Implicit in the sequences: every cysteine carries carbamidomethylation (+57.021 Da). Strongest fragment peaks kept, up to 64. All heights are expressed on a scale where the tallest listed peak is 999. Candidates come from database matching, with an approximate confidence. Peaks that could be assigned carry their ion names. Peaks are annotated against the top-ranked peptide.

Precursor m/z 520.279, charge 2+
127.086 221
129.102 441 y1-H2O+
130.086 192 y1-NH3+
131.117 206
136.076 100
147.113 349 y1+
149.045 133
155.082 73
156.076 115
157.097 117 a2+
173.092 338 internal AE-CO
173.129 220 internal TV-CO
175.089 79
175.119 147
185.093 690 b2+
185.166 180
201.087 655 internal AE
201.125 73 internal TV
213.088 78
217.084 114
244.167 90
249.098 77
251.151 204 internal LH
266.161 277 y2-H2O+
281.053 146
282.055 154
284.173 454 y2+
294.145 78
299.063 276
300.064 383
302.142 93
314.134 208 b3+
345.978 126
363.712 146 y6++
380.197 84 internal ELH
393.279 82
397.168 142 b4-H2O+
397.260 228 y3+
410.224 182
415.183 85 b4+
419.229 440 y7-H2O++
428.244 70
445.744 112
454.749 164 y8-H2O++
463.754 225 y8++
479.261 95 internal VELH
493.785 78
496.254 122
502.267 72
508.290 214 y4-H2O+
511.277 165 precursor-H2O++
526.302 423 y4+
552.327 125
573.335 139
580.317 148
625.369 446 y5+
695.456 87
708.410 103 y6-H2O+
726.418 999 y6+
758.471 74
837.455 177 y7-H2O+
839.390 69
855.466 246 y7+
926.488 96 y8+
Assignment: (+42.01)-AAETVELHK (99%)
Mods: acetylation on the N-terminus | Calculated monoisotopic mass: 1038.5346 Da | Bond coverage: 8 of 8 | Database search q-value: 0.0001 | Order not fixed by the main ion series: none

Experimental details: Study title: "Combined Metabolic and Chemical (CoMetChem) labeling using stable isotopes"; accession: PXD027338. The origin of the sample is Mus musculus. Conditions of this sample: strain: RAW 264.7; material: histones from macrophage cell nuclei; extract: acid extraction, chemical acetylation with 13C4,D6-acetic anhydride, tryptic digest; method: nano-LC-MS/MS, Orbitrap, DDA with inclusion list. Peptides were produced with trypsin as the protease. Fragmentation = HCD.